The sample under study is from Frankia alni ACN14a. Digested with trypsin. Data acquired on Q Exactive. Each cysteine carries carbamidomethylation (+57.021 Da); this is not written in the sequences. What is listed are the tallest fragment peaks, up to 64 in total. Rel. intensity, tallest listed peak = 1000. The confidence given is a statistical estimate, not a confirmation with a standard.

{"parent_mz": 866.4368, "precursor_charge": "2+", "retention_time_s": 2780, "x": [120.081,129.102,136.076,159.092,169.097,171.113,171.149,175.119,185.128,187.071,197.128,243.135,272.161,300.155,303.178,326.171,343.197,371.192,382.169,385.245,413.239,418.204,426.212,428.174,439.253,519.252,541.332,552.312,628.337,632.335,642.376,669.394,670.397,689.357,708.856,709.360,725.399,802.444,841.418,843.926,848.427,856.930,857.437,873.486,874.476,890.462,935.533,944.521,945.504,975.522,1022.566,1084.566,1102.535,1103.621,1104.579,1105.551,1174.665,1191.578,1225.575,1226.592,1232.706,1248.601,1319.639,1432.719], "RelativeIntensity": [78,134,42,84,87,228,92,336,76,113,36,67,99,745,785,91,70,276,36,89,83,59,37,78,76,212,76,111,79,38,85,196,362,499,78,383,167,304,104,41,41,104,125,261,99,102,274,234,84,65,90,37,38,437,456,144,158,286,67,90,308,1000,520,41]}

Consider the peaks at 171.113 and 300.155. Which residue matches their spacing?
The gap is 129.042, which matches glutamate (E), residue mass 129.043.

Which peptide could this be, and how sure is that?
IGELAGSCAALGITDQR [0.99]

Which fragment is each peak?
y1 175.119
y2 303.178
y3 418.204
y4 519.252
y5 632.335
y6 689.357
y7 802.444
y8 873.486
y9 944.521
y11 1191.578
y12 1248.601
y13 1319.639
y14 1432.719
b2 171.113
b3 300.155
b4 413.239
a3 272.161
a4 385.245
p-H2O 2+ 857.437
int. LA 185.128
int. GE 187.071
int. EL 243.135
int. GELA 371.192

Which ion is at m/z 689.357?
The ion at m/z 689.357 is y6, corresponding to the last 6 residues (GITDQR), charge 1+.

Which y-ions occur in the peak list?
y1, y2, y3, y4, y5, y6, y7, y8, y9, y11, y12, y13 and y14.